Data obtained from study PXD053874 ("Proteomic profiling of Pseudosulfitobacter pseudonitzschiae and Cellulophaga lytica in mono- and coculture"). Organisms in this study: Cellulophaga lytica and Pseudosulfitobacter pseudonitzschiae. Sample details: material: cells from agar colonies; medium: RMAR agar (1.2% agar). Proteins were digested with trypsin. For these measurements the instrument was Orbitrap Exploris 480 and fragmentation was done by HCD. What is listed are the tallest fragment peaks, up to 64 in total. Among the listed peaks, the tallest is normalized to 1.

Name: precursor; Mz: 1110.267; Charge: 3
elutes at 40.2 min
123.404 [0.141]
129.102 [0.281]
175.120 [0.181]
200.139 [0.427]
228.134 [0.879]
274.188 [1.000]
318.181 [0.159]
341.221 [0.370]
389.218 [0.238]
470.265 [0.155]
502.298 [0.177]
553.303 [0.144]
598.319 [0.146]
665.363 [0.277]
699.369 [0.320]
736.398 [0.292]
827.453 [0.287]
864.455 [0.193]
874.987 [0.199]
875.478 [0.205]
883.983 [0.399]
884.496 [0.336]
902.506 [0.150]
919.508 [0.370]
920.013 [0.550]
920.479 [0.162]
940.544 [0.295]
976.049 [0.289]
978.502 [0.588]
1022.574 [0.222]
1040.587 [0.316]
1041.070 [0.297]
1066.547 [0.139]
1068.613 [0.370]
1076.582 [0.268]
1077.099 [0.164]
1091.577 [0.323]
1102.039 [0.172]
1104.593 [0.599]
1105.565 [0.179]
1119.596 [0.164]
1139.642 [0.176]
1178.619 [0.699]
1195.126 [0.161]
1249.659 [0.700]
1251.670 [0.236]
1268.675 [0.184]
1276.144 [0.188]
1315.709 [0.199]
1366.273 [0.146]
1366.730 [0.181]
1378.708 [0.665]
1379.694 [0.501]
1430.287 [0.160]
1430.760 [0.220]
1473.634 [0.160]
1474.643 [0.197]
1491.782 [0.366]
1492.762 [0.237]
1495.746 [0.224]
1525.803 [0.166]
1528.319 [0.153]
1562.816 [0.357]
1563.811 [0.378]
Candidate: LNLEQTKLQAEQEKLALEASINQAYLDVR
Est. probability: 99%
Formula: C145H242N40O49
Calculated mass: 3327.7674 Da
Explained intensity: 78%
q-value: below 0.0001
Protein: Outer membrane efflux protein (Celly_1894, F0RCM0)
Order taken from the database: L1-N2, Q12-E13, K14-L15
Peak assignments: 175.12 -> y1; 200.14 -> a2; 228.13 -> b2; 274.19 -> y2; 341.22 -> b3; 389.22 -> y3; 470.27 -> b4; 502.30 -> y4; 598.32 -> b5; 665.36 -> y5; 699.37 -> b6; 736.40 -> y6; 827.45 -> b7; 864.46 -> y7; 874.99 -> b15-H2O 2+; 875.48 -> b15-NH3 2+; 883.98 -> b15 2+; 902.51 -> y16 2+; 919.51 -> b16 2+; 920.01 -> b16 2+ isotope; 940.54 -> b8; 976.05 -> b17 2+; 978.50 -> y8; 1040.59 -> b18 2+; 1068.61 -> b9; 1091.58 -> y9; 1104.59 -> prec-NH3 3+; 1119.60 -> b20 2+; 1139.64 -> b10; 1178.62 -> y10; 1195.13 -> y21 2+; 1249.66 -> y11; 1251.67 -> y22 2+; 1268.68 -> b11; 1315.71 -> y23 2+; 1378.71 -> y12; 1379.69 -> b12-NH3; 1430.29 -> y25 2+; 1491.78 -> y13; 1525.80 -> b13; 1528.32 -> b27 2+; 1562.82 -> y14; 1563.81 -> y14 isotope